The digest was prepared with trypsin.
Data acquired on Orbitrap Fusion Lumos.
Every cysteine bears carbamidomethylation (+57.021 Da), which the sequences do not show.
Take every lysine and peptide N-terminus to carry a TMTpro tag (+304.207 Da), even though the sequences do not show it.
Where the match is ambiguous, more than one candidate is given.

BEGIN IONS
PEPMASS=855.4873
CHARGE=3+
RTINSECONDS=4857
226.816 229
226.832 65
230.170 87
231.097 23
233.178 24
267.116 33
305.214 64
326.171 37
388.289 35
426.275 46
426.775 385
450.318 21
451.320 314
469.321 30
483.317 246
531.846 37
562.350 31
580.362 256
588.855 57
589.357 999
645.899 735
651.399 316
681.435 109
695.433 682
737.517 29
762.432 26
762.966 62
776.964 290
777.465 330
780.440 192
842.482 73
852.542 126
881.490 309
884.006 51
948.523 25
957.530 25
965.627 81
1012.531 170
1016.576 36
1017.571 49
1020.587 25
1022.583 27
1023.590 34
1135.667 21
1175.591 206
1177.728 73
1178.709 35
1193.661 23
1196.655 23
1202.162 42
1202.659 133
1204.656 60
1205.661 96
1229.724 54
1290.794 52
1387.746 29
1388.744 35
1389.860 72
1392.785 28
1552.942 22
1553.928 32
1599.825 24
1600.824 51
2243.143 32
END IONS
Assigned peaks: [(451.320, "y1"), (580.362, "y2"), (651.399, "y3"), (780.440, "y4"), (881.490, "y5"), (1012.531, "y6"), (1175.591, "y7"), (1387.746, "y9"), (1599.825, "y11"), (737.517, "b1"), (852.542, "b2"), (426.775, "b2^2+"), (965.627, "b3"), (483.317, "b3^2+"), (531.846, "b4^2+"), (589.357, "b5^2+"), (1290.794, "b6"), (645.899, "b6^2+"), (1389.860, "b7"), (695.433, "b7^2+"), (776.964, "b8^2+"), (842.482, "b9^2+"), (957.530, "b11^2+"), (562.350, "y2-H2O"), (762.432, "y4-H2O"), (884.006, "b10-H2O^2+"), (948.523, "b11-H2O^2+"), (231.097, "int. TE"), (326.171, "int. DLP"), (305.214, "intact tag"), (777.465, "b8^2+ 13C"), (1388.744, "y9 13C")]
Top candidate: KDLPDLVYMTEAEK (99%)
PTMs: only the fixed ones
Monoisotopic mass: 2563.4389 Da
Precursor error: +0.5 ppm
Matched intensity: 79%
Cleavages seen: 13 of 13
Observed mass: 2563.440 Da